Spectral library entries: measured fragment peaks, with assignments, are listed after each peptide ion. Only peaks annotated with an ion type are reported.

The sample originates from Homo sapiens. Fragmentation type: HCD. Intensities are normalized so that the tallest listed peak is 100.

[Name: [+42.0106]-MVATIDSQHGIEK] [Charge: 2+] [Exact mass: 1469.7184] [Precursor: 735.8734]
m/e	norm. int. (%)	ion
110.072	3	imm(H)
129.103	9	y1-H2O
130.087	6	y1-NH3
143.119	2	int(VA-CO)
145.098	2	int(AT-CO)
146.064	6	a1
147.114	13	y1
171.114	8	int(VA)
173.093	7	int(AT)
174.060	9	b1
187.146	15	int(TI-CO)
215.140	8	int(TI)
229.120	2	int(ID)
245.133	2	a2
254.152	17	int(VAT-H2O)
258.146	9	y2-H2O
272.162	9	int(VAT)
273.129	100	b2
276.157	11	y2
330.169	2	int(TID)
344.166	48	b3
389.243	5	y3
427.205	39	b4-H2O
445.215	18	b4
446.267	24	y4
457.224	6	y8^2
513.769	12	y9^2
540.291	12	b5-H2O
555.286	2	y10-H2O^2
564.295	25	y10^2
583.326	22	y5
590.806	10	y11-H2O^2
599.813	25	y11^2
640.339	11	y12-H2O^2
649.344	18	y12^2
694.362	2	y6-NH3
711.380	5	y6
726.862	11	parent-H2O^2
798.417	36	y7
895.439	7	y8-H2O
896.422	3	y8-NH3
913.444	72	y8
1008.519	2	y9-H2O
1026.531	49	y9
1082.503	3	b10
1109.568	5	y10-H2O
1110.554	2	y10-NH3
1127.579	60	y10
1180.611	9	y11-H2O
1195.585	6	b11
1198.617	44	y11
1297.693	8	y12
1324.632	3	b12
Confidence: 99%

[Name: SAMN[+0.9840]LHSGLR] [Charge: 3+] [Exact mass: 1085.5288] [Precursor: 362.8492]
m/e	norm. int. (%)	ion
110.072	28	imm(H)
131.081	100	a2
158.093	5	y1-NH3
159.076	31	b2
175.119	33	y1
285.161	50	y5^2
288.203	10	y2
318.114	6	int(AMN[+0.9840])
332.697	12	y6-H2O^2
341.702	38	y6^2
345.224	18	y3
366.176	4	int(N[+0.9840]LH)
399.214	31	y7^2
432.256	87	y4
455.732	11	y8-H2O^2
464.737	49	y8^2
500.257	19	y9^2
551.310	4	y5-H2O
569.314	66	y5
682.397	25	y6
797.421	25	y7
Confidence: 99%

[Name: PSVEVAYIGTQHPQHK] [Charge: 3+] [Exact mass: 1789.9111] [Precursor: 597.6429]
m/e	norm. int. (%)	ion
110.071	27	imm(H)
129.102	22	y1-H2O
130.086	10	y1-NH3
136.075	46	imm(Y)
143.118	3	int(VA-CO)
147.113	16	y1
157.097	43	a2
159.113	21	int(SV-CO)
167.081	48	b2-H2O
171.112	4	int(VA)
185.092	48	b2
187.107	16	int(SV)
201.123	18	int(VE-CO)
229.118	42	int(VE)
266.152	37	b3-H2O
282.144	10	int(EVA-H2O)
284.170	34	y2
298.139	4	int(SVE-H2O)
300.155	12	int(EVA)
316.149	19	int(SVE)
328.185	13	int(VEV)
334.175	11	int(VAY)
363.175	16	int(QHP)
385.207	7	a4
394.219	10	y3-H2O
395.192	13	b4-H2O
399.223	4	int(VEVA)
412.230	7	y3
413.202	33	b4
415.216	5	int(SVEV)
457.733	5	y8-H2O^2
463.218	12	int(EVAY)
466.738	8	y8^2
491.271	25	y4-H2O
509.282	100	y4
512.271	13	b5
514.274	9	y9-H2O^2
523.280	13	y9^2
565.295	8	b6-H2O
583.305	17	b6
604.809	12	y10^2
631.319	14	y11-H2O^2
640.329	19	y11^2
646.338	17	y5
689.865	9	y12^2
728.363	4	b7-H2O
746.365	15	b7
754.383	8	b14^2
757.378	11	y6-NH3
803.915	4	y14^2
875.447	11	y7
914.460	22	y8-H2O
932.468	76	y8
1027.538	10	y9-H2O
1045.553	35	y9
1208.614	17	y10
1279.652	11	y11
Confidence: 99%

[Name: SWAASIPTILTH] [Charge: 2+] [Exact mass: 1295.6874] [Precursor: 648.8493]
m/e	norm. int. (%)	ion
110.071	6	imm(H)
156.076	19	y1
159.091	7	imm(W)
246.123	94	a2
257.124	21	y2
274.118	90	b2
294.181	6	int(IPT-H2O)
312.191	8	int(IPT)
345.154	56	b3
370.207	22	y3
416.194	10	b4
425.273	20	int(IPTI)
485.212	7	b5-H2O
526.320	16	int(PTILT)
584.344	5	y5
663.380	19	y6-H2O
681.391	100	y6
794.473	23	y7
881.509	24	y8
1005.572	8	y10-H2O
1023.579	48	y10
Confidence: 99%

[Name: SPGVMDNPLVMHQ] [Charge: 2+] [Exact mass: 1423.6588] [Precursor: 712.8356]
m/e	norm. int. (%)	ion
110.071	32	imm(H)
130.049	5	y1-NH3
147.076	11	y1
155.081	20	int(PG)
157.097	47	a2
167.081	3	b2-H2O
183.149	5	int(PL-CO)
185.092	32	b2
211.143	9	int(PL)
212.103	3	int(NP)
224.102	14	b3-H2O
230.077	3	int(DN)
241.111	7	int(MH-CO)
242.113	100	b3
247.074	4	int(MD)
254.149	22	int(PGV)
266.124	7	y2-H2O
267.108	3	y2-NH3
269.106	34	int(MH)
284.134	75	y2
310.211	10	int(PLV)
313.186	54	a4
323.170	9	b4-H2O
325.186	6	int(NPL)
327.129	4	int(DNP)
341.181	25	b4
361.117	8	int(MDN)
368.174	8	int(VMH)
385.189	8	int(PGVM)
397.165	4	y3-H2O
398.148	4	y3-NH3
415.174	53	y3
424.254	5	int(NPLV)
440.212	11	int(DNPL)
441.252	5	int(PLVM)
444.226	3	a5
454.210	5	b5-H2O
458.170	4	int(MDNP)
472.220	5	b5
500.215	14	int(PGVMD)
514.242	20	y4
569.237	3	b6-H2O
578.310	10	int(PLVMH)
587.247	6	b6
614.259	7	int(PGVMDN)
627.324	5	y5
669.318	4	y12^2
701.290	9	b7
724.378	42	y6
838.422	13	y7
911.426	4	b9
953.448	12	y8
1010.492	3	b10
1084.488	28	y9
1183.553	3	y10
1240.576	14	y11
Confidence: 99%

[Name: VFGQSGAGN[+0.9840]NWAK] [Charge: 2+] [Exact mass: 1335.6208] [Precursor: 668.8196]
m/e	norm. int. (%)	ion
120.081	100	imm(F)
129.102	68	y1-H2O
130.087	16	y1-NH3
147.113	26	y1
159.092	8	imm(W)
186.087	15	int(GQ)
198.087	5	int(QS-H2O)
200.139	5	y2-H2O
205.097	9	int(FG)
216.097	5	int(QS)
218.150	13	y2
219.149	97	a2
247.144	39	b2
273.119	8	int(GQS)
287.098	5	int(GN[+0.9840]N)
301.129	6	int(NW)
304.166	16	b3
333.156	14	int(FGQ)
404.230	19	y3
501.243	6	b5-H2O
508.232	6	y10-H2O^2
518.273	27	y4
610.279	4	y12-H2O^2
633.299	11	y5
690.321	40	y6
761.357	16	y7
818.381	47	y8
887.395	10	y9-H2O
888.386	5	y9-NH3
905.412	61	y9
1073.465	10	y11-NH3
1090.492	59	y11
Confidence: 98%